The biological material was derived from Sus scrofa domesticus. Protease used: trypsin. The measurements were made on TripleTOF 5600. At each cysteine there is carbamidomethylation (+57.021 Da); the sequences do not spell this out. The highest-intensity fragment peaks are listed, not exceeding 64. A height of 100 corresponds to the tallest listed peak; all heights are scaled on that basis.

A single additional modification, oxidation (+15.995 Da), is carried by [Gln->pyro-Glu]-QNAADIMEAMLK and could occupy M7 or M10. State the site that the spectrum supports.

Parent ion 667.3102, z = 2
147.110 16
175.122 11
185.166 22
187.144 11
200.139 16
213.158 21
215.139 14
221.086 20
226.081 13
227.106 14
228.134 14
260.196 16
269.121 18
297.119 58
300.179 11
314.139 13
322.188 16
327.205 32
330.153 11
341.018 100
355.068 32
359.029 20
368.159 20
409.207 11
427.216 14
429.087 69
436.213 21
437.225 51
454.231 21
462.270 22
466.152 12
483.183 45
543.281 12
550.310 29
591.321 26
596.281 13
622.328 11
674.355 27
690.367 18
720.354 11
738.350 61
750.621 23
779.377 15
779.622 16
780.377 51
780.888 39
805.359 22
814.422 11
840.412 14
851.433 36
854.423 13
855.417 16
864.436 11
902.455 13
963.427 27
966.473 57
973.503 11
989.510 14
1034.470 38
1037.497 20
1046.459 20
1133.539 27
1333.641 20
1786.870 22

[Gln->pyro-Glu]-QNAADIM[Oxidation]EAMLK, with M7 as the site. The site that agrees with y4 at 462.270 and y5 at 591.321 is M7 and not M10.

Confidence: 98%
Labelled peaks:
m/z 147.110: y1
m/z 260.196: y2
m/z 462.270: y4
m/z 591.321: y5
m/z 738.350: y6
m/z 851.433: y7
m/z 966.473: y8
m/z 1037.497: y9
m/z 226.081: b2
m/z 297.119: b3
m/z 368.159: b4
m/z 483.183: b5
m/z 674.355: y6-64
m/z 720.354: y6-18
m/z 973.503: y9-64
m/z 466.152: b5-17
m/z 269.121: a3